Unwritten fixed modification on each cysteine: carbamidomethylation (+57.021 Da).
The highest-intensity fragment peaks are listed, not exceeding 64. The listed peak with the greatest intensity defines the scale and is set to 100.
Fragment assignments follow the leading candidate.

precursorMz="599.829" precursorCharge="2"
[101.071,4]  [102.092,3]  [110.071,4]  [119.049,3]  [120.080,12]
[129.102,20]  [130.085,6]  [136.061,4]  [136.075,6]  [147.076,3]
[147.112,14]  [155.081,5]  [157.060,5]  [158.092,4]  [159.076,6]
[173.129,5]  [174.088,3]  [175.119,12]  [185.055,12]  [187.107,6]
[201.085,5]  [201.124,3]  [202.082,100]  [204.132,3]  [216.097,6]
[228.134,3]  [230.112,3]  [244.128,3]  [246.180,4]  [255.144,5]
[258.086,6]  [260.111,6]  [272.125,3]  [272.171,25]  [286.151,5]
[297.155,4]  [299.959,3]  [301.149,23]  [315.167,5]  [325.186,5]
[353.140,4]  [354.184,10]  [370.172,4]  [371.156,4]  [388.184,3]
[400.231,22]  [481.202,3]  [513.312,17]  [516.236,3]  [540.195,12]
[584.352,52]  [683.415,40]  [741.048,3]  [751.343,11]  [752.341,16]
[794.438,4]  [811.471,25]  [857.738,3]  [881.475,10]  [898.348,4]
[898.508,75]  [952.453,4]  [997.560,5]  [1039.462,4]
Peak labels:
202.082,b2
898.508,y8
584.352,y5
683.415,y6
811.471,y7
272.171,y2
301.149,b3
400.231,y3
513.312,y4
185.055,b2-NH3
175.119,y1
881.475,y8-NH3
187.107,VS internal
216.097,SQ internal
997.560,y9
255.144,y2-NH3
315.167,VSQ internal
101.071,imm. Q
371.156,b4-NH3
794.438,y7-NH3
370.172,b4-H2O
158.092,y1-NH3
297.155,VSQ-H2O internal
516.236,b5
388.184,b4
228.134,QV internal
174.088,a2
Top hit: SNVSQVAIQPR 0.99
Modifications: none
Elemental formula: C50H87N17O17
Explained intensity: 68%
Backbone bonds with an ion: 9 of 10
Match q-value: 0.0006
Organism: Dictyostelium discoideum
Observed mass: 1197.643 Da
Residues whose order the peaks leave open: S1-N2

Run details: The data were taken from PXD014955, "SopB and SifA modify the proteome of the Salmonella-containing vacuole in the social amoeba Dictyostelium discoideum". Organisms in this study: Dictyostelium discoideum and Salmonella enterica subsp. enterica serovar Typhimurium str. 14028S. Conditions of this sample: fraction: gel slice 2. Digestion of the proteins employed trypsin. The measurements used Q Exactive as the mass spectrometer and HCD for fragmentation.